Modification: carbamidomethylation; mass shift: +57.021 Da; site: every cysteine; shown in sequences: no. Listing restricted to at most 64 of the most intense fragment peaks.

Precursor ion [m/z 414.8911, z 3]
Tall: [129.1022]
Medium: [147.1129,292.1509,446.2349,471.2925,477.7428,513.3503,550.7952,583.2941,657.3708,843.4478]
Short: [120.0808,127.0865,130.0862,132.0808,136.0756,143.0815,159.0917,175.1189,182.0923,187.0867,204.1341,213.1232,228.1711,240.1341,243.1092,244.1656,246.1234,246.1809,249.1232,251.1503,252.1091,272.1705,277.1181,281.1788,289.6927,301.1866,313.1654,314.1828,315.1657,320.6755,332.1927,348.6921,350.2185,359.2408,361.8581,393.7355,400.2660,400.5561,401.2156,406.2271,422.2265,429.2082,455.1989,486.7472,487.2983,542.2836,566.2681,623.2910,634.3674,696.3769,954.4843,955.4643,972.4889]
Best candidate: [+43.0058]-VKEFLHNQGK [99%]
Precursor mass error: -0.2 ppm
Matched intensity: 62%
Protein's organism: Homo sapiens
Measured neutral mass: 1241.651 Da
Explained peaks:
129.1022 y1-H2O
583.2941 y5
550.7952 y9^2
446.2349 y4
477.7428 y8-H2O^2
292.1509 y5^2
843.4478 y7
147.1129 y1
249.1232 internal-EF-CO
696.3769 y6
972.4889 y8
127.0865 b2-H2O^2
130.0862 y1-NH3
486.7472 y8^2
204.1341 y2
422.2265 y7^2
120.0808 Imm-F
252.1091 internal-HN
277.1181 internal-EF
251.1503 internal-LH
429.2082 y4-NH3
314.1828 y3-H2O
315.1657 y3-NH3
243.1092 internal-NQ
566.2681 y5-NH3
332.1927 y3
143.0815 b1
542.2836 y9-NH3^2
348.6921 y6^2
954.4843 y8-H2O
955.4643 y8-NH3

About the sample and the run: Sample from Homo sapiens. The proteins underwent trypsin digestion. Fragmentation = HCD.